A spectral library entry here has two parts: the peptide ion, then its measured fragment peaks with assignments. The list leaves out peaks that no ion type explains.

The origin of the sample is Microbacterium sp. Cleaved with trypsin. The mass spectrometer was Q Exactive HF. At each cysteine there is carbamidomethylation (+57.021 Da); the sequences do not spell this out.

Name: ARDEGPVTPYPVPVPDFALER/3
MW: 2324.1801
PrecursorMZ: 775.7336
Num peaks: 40
169.134 66 internal PV-CO
175.119 8 y1
185.091 1 internal PD-CO
197.128 29 internal PV
201.124 1 internal VT
213.087 5 internal PD
233.129 24 internal PY-CO
261.124 17 internal PY
294.179 3 internal PVP
358.175 5 internal PYP
362.169 1 internal TPY
417.245 1 y3
424.219 3 y7++
431.193 1 internal PDFA
457.243 6 internal PYPV
462.234 1 b9++
472.216 5 b4
488.280 3 y4
529.237 4 b5
544.274 1 internal PDFAL
635.352 19 y5
697.363 4 a7
725.358 10 b7
750.377 4 y6
798.407 6 a8
808.396 18 b8-H2O
826.407 30 b8
830.404 1 y7-NH3
847.432 49 y7
923.456 1 b9
946.510 3 y8
1043.553 100 y9
1058.530 18 a10
1086.521 39 b10
1142.616 5 y10
1239.672 28 y11
1254.653 12 a12
1282.646 15 b12
1499.793 1 y13
1500.797 1 y13 iso1
Confidence: 0.99

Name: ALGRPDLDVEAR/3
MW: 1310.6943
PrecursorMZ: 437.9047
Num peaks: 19
102.056 4 imm. E
112.088 3 imm. R-NH3
157.134 100 a2
158.093 12 y1-NH3
175.119 29 y1
185.129 13 b2
214.129 10 internal GR
229.132 6 y2-NH3
246.156 39 y2
375.200 15 y3
426.211 9 internal GRPD
474.269 16 y4
564.297 8 y10++
589.294 9 y5
610.335 3 b6
702.384 2 y6
817.403 3 y7
838.448 5 b8
914.461 14 y8
Confidence: 0.99